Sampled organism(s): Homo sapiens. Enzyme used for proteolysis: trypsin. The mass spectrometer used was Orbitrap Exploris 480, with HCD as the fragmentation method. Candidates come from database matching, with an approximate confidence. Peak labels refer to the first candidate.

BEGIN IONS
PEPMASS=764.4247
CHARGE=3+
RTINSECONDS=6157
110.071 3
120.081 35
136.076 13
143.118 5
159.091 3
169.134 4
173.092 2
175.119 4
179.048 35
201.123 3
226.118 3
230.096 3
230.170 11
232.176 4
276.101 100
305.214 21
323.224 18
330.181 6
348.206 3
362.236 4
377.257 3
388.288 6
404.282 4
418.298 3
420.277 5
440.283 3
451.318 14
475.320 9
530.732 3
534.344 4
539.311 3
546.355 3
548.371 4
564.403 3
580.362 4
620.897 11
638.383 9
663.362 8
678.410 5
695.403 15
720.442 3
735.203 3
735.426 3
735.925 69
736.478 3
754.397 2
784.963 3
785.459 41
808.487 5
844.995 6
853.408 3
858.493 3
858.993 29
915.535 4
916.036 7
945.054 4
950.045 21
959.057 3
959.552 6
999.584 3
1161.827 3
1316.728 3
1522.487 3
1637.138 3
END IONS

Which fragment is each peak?
179.048	y1
276.101	y2
362.236	b1
475.320	b2
638.383	b3
695.403	b4
808.487	b5
620.897	b6^2
678.410	b7^2
735.925	b8^2
785.459	b9^2
858.993	b10^2
915.535	b11^2
959.057	b12^2
950.045	b12-18^2
999.584	b13-18^2
201.123	int. LS
663.362	int. K[TMTpro]DD
120.081	F immonium
136.076	Y immonium
305.214	tag ion
916.036	b11^2 13C

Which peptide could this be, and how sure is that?
[TMTpro]-GLYGIK[TMTpro]DDVFLSVPC[Carbamidomethyl]
Conf.: 99%
Not ruled out: none

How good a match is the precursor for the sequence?
Error -0.2 ppm vs. calculated m/z 764.4249.

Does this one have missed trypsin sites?
The number of missed sites is 1: after K6.

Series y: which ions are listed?
y1 and y2.